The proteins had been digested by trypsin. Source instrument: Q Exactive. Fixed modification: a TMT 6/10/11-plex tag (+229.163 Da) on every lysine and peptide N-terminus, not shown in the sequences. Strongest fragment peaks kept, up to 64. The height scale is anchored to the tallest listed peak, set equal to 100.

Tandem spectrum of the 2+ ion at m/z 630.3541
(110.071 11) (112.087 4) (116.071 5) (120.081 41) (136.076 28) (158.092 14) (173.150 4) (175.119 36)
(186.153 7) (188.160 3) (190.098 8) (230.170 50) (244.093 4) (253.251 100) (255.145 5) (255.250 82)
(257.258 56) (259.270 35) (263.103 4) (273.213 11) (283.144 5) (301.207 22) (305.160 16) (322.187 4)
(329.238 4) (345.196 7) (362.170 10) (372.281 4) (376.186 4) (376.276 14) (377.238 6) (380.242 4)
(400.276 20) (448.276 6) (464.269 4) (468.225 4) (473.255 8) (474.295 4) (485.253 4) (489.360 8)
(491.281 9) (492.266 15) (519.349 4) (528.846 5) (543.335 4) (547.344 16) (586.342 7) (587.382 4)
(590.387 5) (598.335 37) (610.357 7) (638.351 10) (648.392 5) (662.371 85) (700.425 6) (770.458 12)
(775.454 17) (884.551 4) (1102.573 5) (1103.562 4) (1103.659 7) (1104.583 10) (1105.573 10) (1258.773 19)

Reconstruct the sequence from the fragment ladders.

The 2+ precursor ion, m/z 630.3541, has neutral mass 1258.694 Da.

y series, read from the C-terminus, beginning at water plus a proton (19.018):
y1 175.119: +156.101 = R
y2 322.187: +147.068 = F
y3 485.253: +163.066 = Y
y4 598.335: +113.082 = L/I
Subtracting the last y ion from MH+: 661.37 = a gap of unknown composition

b series | from N-terminus | start H+ (1.007):
b1 301.207: +300.200 = A with the terminal +229.16
b2 400.276: +99.069 = V
b3 547.344: +147.068 = F
b4 662.371: +115.027 = D
b5 775.454: +113.083 = L/I
Last b ion to whole peptide (MH+, less water): 466.24 = a gap of unknown composition

Match: AVFDLYFR, calculated mass 1258.691 Da. Caveat: nothing in these steps tells L from I.

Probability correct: 99%
Fragment annotation: 175.119 = y1 | 322.187 = y2 | 485.253 = y3 | 598.335 = y4 | 301.207 = b1 | 400.276 = b2 | 547.344 = b3 | 662.371 = b4 | 775.454 = b5 | 158.092 = y1-NH3 | 305.160 = y2-NH3 | 468.225 = y3-NH3 | 273.213 = a1 | 372.281 = a2 | 519.349 = a3 | 362.170 = VFD internal | 376.186 = FDL internal | 112.087 = imm. R-NH3 | 120.081 = imm. F | 136.076 = imm. Y | 230.170 = tag ion